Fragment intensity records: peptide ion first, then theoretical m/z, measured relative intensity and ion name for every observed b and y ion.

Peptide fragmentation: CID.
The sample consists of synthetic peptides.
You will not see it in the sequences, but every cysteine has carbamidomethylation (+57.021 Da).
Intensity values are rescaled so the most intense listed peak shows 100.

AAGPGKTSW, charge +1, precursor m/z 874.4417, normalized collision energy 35
{354.177, 5%} b5
{482.272, 35%} b6
{521.272, 8%} y4
{578.293, 3%} y5
{583.320, 34%} b7
{670.352, 38%} b8
{675.346, 44%} y6
{732.367, 100%} y7
{803.405, 8%} y8

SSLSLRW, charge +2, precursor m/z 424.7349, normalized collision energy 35
{175.071, 27%} b2
{205.097, 23%} y1
{288.155, 8%} b3
{322.690, 2%} b6^2
{337.703, 39%} y5^2
{361.198, 16%} y2
{375.187, 17%} b4
{381.219, 5%} y6^2
{474.282, 29%} y3
{488.271, 4%} b5
{561.314, 100%} y4
{644.373, 41%} b6
{674.398, 77%} y5
{761.430, 2%} y6

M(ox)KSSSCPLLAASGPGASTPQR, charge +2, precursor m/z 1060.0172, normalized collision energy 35
{400.230, 2%} y3
{501.278, 1%} y4
{588.310, 3%} y5
{697.264, 2%} b6
{813.421, 6%} y8
{870.443, 9%} y9
{907.401, 2%} b8
{922.452, 1%} y19^2
{957.475, 10%} y10
{986.499, 1%} y20^2
{1020.485, 7%} b9
{1028.512, 100%} y11
{1091.522, 3%} b10
{1099.549, 15%} y12
{1162.559, 2%} b11
{1212.633, 5%} y13
{1249.592, 2%} b12
{1306.613, 2%} b13
{1422.770, 12%} y15
{1582.801, 2%} y16
{1669.833, 1%} y17
{1719.804, 1%} b18
{1756.865, 1%} y18
{1843.897, 2%} y19

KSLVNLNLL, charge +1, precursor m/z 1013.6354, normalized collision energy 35
{329.218, 2%} b3
{428.287, 5%} b4
{542.330, 6%} b5
{586.356, 4%} y5
{655.414, 44%} b6
{685.424, 2%} y6
{769.457, 28%} b7
{798.508, 3%} y7
{882.541, 100%} b8
{885.540, 7%} y8

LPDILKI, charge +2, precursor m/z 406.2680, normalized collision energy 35
{132.102, 3%} y1
{211.144, 8%} b2
{260.197, 4%} y2
{326.171, 5%} b3
{340.721, 5%} b6^2
{349.726, 100%} y6^2
{373.281, 5%} y3
{439.255, 4%} b4
{486.365, 4%} y4
{552.339, 7%} b5
{601.392, 26%} y5
{680.434, 11%} b6
{698.445, 35%} y6